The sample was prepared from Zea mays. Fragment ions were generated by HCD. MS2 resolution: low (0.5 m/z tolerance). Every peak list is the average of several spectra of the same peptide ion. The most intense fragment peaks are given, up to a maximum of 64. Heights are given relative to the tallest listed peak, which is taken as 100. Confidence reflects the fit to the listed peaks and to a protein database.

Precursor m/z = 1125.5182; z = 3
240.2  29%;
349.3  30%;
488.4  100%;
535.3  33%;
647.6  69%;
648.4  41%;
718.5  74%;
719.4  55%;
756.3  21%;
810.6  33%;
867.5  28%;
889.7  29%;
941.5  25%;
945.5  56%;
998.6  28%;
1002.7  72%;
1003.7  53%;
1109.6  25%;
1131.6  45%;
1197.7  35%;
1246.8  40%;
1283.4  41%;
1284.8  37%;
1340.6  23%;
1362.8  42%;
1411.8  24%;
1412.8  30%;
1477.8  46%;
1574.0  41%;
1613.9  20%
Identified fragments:
y3+	349.3
y6+	647.6
y7+	718.5
y10+	945.5
y11+	1002.7
y12+	1131.6
y13+	1246.8
b14+	1340.6
b15+	1411.8
b17+	1613.9
b3-H2O+	240.2
b21-H2O++	998.6
y27++ or b13+	1283.4
y11+ 13C	1003.7
Proposed sequence: VSAVTDHVGMQASGATTGDLDDDEGGGLALNASSR
Conf.: 90%
Competing matches: none
Modified residues: none; Formula: C135H220N42O57S; Calculated mass: 3373.5328 Da; Explained intensity: 49%; Bond coverage: 10 of 34; Order taken from the database: V1-G14, G18-D22, G26-L28, L30-A32, S33-R35